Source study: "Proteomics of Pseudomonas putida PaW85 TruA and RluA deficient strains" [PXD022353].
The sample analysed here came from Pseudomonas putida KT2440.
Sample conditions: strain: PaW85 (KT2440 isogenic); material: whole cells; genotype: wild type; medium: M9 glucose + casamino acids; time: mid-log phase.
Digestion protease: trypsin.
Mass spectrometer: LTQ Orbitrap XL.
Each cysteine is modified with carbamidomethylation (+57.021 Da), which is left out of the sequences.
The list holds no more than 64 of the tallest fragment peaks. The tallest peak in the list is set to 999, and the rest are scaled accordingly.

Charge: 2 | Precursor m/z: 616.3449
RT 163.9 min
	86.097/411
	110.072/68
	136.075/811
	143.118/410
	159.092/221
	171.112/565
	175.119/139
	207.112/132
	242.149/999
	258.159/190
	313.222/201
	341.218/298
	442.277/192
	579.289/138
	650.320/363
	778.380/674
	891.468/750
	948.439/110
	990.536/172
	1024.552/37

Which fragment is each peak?
175.119,y1+ +R
579.289,y4+ +FQE
650.320,y5+ +A
778.380,y6+ +Q
891.468,y7+ +I
990.536,y8+ +V
171.112,b2+ +GL
242.149,b3+ +A
341.218,b4+ +V
143.118,a2+
313.222,a4+
86.097,immonium L/I

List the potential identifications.
GLAVIQAFQER, secure

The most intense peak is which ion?
Peak m/z 242.149 -> b3+: the first 3 residues (GLA), charge 1+.

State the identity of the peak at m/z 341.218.
The peak at m/z 341.218 is b4+: the first 4 residues (GLAV), charge 1+.